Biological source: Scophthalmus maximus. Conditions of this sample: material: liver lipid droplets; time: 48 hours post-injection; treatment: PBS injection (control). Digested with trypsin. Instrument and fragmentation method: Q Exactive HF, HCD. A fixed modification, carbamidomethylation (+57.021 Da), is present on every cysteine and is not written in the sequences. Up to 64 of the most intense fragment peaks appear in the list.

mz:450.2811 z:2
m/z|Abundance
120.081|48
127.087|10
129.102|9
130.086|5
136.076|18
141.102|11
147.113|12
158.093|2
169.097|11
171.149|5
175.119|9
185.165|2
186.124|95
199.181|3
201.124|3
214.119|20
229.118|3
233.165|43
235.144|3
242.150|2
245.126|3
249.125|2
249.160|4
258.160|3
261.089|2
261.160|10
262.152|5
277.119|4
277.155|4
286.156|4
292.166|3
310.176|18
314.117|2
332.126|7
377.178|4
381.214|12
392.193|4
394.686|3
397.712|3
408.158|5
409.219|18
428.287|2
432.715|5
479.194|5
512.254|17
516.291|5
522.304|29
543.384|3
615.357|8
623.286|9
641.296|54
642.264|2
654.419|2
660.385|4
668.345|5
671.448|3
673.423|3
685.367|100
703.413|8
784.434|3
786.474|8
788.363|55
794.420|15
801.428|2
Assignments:
147.113  y1
543.384  y5
671.448  y6
786.474  y7
229.118  b2
129.102  y1-18
130.086  y1-17
654.419  y6-17
201.124  a2
Interpretation: LDQGILLK, strong, 85%
Modifications: none; Monoisotopic mass: 898.5488 Da; Error: -1.2 ppm; Intensity explained: 6%; Bonds covered: 4 of 7; Residues the ladder does not order: G4-L7
Likely interfering peptide: NVYLFSR/2 at m/z 449.74, with y1 175.119, b2 214.119, y2 262.152, y3 409.219, y4 522.304, y5 685.367, y6 784.434